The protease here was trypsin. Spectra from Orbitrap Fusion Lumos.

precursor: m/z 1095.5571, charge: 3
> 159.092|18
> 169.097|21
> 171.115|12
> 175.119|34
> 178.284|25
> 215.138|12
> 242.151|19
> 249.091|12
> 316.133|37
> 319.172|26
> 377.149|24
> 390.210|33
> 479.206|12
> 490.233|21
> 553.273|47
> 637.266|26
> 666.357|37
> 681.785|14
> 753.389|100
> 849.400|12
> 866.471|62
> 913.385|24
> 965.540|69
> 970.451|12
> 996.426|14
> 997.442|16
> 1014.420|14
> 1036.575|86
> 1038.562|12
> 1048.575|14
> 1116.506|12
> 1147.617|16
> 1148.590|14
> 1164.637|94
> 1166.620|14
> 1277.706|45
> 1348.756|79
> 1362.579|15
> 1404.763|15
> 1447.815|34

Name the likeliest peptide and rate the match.
M(+15.99)TQIMFESFTLPAMYVTIQAVLSLYASGR (very high, 98%)

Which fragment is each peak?
169.10 (PA internal); 171.12 (AV internal); 175.12 (y1); 215.14 (TL internal); 242.15 (QI internal); 249.09 (b2); 319.17 (y3); 377.15 (b3); 390.21 (y4); 490.23 (b4); 553.27 (y5); 666.36 (y6); 753.39 (y7); 866.47 (y8); 965.54 (y9); 1036.58 (y10); 1147.62 (y11-NH3); 1164.64 (y11)